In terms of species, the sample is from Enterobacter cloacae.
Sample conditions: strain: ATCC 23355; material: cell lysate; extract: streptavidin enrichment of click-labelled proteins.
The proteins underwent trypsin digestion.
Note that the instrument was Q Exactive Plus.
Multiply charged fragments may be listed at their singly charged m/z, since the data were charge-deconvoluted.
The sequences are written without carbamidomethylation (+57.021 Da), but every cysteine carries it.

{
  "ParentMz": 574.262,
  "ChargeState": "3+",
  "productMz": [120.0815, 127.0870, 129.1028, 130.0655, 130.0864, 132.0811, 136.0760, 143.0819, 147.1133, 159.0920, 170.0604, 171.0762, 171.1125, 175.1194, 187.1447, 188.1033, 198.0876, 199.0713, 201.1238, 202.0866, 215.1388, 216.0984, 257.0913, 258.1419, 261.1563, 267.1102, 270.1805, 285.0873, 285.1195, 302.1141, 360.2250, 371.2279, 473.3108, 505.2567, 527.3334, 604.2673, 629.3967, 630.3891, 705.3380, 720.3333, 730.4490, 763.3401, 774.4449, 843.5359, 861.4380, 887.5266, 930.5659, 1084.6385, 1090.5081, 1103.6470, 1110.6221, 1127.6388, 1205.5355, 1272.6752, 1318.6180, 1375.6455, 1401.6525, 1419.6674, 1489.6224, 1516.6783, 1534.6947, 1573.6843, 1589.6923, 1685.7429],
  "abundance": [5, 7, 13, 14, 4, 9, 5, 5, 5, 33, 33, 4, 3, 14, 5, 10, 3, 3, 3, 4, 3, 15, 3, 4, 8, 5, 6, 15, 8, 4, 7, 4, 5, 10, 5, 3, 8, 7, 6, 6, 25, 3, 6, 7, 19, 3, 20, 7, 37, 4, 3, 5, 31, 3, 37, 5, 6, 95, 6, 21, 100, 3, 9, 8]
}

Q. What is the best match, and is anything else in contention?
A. WDTLDNDRAEGCIR
Estimated probability: 0.99

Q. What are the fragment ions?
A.
159.0920  W immonium
175.1194  y1
187.1447  TL-CO internal
215.1388  TL internal
302.1141  b2
505.2567  y4
705.3380  y6
861.4380  y7
1090.5081  y9
1205.5355  y10
1318.6180  y11
1401.6525  y12-H2O
1419.6674  y12
1516.6783  y13-H2O
1534.6947  y13

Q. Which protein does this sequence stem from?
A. Dihydroxy-acid dehydratase (ilvD, A0A7H8UBK4), residues 397 to 410.

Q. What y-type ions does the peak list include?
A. y1, y4, y6, y7, y9, y10, y11, y12 and y13.